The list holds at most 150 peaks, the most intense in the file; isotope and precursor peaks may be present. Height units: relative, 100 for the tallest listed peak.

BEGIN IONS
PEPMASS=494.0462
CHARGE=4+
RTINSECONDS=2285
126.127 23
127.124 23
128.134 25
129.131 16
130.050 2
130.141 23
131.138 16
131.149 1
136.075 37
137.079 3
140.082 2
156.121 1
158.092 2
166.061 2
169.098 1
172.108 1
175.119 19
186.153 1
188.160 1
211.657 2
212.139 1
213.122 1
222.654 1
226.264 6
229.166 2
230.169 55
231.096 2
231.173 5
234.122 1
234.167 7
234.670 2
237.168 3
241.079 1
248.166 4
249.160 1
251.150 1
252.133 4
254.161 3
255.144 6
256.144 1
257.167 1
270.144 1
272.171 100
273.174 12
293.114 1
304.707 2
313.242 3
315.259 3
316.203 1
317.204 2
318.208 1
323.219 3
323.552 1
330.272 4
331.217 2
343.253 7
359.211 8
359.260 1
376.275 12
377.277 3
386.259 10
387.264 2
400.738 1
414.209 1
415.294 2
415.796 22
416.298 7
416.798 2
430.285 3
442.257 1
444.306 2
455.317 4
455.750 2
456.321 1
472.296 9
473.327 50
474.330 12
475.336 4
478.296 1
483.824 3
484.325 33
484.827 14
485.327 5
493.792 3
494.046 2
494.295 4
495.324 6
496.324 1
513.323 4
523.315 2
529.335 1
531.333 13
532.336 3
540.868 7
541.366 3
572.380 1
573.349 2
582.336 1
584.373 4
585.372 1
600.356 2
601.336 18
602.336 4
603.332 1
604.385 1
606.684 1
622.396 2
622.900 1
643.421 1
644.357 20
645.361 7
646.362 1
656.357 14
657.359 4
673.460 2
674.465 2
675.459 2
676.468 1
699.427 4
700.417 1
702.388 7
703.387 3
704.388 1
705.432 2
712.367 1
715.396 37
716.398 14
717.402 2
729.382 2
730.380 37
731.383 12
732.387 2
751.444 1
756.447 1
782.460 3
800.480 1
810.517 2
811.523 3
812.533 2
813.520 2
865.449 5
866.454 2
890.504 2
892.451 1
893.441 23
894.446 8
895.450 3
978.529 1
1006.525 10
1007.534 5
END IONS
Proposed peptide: (tmt)-EIEEYIHK(tmt)PK(tmt) (prob. 0.99)
Calculated monoisotopic mass: 1972.1602 Da
Precursor mass error: -2.3 ppm
Explained intensity: 59%
Bond coverage: 9 of 9
Protein match: Exosome RNA helicase MTR4 (MTREX, P42285)
Protein positions: 639-648
Taxon: Homo sapiens
Measured neutral mass: 1972.156 Da
What each peak is:
376.275	y1 +K(tmt)
473.327	y2 +P
237.168	y2^2
415.796	y3^2 +K(tmt)
484.325	y4^2 +H
323.219	y4^3
540.868	y5^2 +I
622.396	y6^2 +Y
751.444	y8^2 +EE
359.211	b1 +(tmt)-E
472.296	b2 +I
601.336	b3 +E
730.380	b4 +E
893.441	b5 +Y
1006.525	b6 +I
455.317	y2-H2O
712.367	b4-H2O
331.217	a1
444.306	a2
702.388	a4
865.449	a5
978.529	a6
494.046	prec^4
251.150	int IH
293.114	int EY
414.209	int YIH
495.324	int HK(tmt)
136.075	imm(Y)
230.169	intact tag
126.127	reporter
127.124	reporter
128.134	reporter
129.131	reporter
130.141	reporter
131.138	reporter
131.149	reporter
137.079	imm(Y)+i
231.173	intact tag+i
323.552	y4^3+i
377.277	y1+i
416.298	y3^2+i
416.798	y3^2+2i
456.321	y2-H2O+i
474.330	y2+i
475.336	y2+2i
484.827	y4^2+i
485.327	y4^2+2i
494.295	prec^4+i
496.324	int HK(tmt)+i
541.366	y5^2+i
602.336	b3+i
622.900	y6^2+i
703.387	a4+i
704.388	a4+2i
731.383	b4+i
732.387	b4+2i
866.454	a5+i
894.446	b5+i
895.450	b5+2i
1007.534	b6+i

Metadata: Origin (species): Homo sapiens. Conditions of this sample: strain: SaOS-2; material: osteosarcoma cells; tmt mix: MST4 overexpression and empty vector control, three replicates each. Digestion protease: trypsin. Spectra were acquired by HCD fragmentation; the instrument was Orbitrap Fusion.